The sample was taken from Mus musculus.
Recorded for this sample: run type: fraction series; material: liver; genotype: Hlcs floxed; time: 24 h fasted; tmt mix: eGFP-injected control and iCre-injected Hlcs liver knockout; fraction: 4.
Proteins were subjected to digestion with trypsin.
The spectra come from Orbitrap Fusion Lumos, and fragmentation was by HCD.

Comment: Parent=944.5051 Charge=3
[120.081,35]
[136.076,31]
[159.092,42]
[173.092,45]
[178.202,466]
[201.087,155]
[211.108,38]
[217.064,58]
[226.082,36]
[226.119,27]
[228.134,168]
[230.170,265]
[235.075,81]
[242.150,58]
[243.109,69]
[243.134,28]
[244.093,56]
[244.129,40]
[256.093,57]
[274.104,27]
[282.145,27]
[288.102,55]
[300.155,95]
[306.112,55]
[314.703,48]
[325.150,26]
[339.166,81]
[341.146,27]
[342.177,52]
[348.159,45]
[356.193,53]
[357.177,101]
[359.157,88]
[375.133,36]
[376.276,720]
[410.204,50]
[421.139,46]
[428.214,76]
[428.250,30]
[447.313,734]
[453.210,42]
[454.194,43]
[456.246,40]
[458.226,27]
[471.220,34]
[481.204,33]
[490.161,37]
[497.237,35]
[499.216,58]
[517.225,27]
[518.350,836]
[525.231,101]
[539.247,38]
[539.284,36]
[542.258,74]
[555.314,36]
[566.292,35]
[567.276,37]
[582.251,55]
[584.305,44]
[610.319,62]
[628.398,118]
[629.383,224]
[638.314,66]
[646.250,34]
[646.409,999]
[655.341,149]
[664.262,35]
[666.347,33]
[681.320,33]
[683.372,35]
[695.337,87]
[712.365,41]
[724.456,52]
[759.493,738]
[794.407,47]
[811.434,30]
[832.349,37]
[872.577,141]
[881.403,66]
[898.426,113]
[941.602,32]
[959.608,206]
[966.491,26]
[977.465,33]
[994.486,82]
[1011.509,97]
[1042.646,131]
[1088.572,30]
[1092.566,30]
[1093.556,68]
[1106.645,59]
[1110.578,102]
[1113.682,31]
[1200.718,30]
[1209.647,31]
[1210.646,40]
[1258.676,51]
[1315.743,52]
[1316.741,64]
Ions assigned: y1+ +K(tmt) (376.28); y2+ +A (447.31); y3+ +A (518.35); y4+ +Q (646.41); y5+ +I (759.49); y6+ +L (872.58); y7+ +S (959.61); y8+ +M(ox) (1106.65); b2+ +AE (201.09); b3+ +V (300.16); b4+ +Q (428.21); b5+ +N (542.26); b6+ +L (655.34); b7+ +G (712.37); b9+ +GE (898.43); b10+ +L (1011.51); b11+ +V (1110.58); b12+ +V (1209.65); y4-H2O+ (628.40); y4-NH3+ (629.38); y7-H2O+ (941.60); y8-CH4SO+ (1042.65); y9-CH4SO+ (1113.68); y10-CH4SO+ (1200.72); y11-CH4SO+ (1315.74); b3-H2O+ (282.15); b4-H2O+ (410.20); b5-NH3+ (525.23); b6-NH3+ (638.31); b7-NH3+ (695.34); b9-NH3+ (881.40); b10-NH3+ (994.49); b11-H2O+ (1092.57); b11-NH3+ (1093.56); a2+ (173.09); internal M(ox)S-H2O (217.06); internal GGE-H2O (226.08); internal VSG-H2O (226.12); internal VQ (228.13); internal M(ox)S (235.08); internal IQ (242.15); internal QN (243.11); internal EL (243.13); internal GGE (244.09); internal VSG (244.13); internal DSA-H2O (256.09); internal DSA (274.10); internal SAM(ox)-H2O (288.10); internal SAM(ox) (306.11); internal EVQ-H2O (339.17); internal VQN (342.18); internal M(ox)SL (348.16); internal QNL (356.19); internal EVQ (357.18); internal SGVD (359.16); internal DSAM(ox) (421.14); internal EVQN (471.22); cleaved tag (230.17); b12+ isotope (1210.65); y11-CH4SO+ isotope (1316.74)
Ranking:
  AEVQNLGGELVVSGVDSAM(ox)SLIQAAK(tmt)	firm
Matched intensity: 81%; Taxon: Mus musculus; Measured neutral mass: 2830.493 Da; Residues the ladder does not order: A1-E2, G8-E9, S13-A18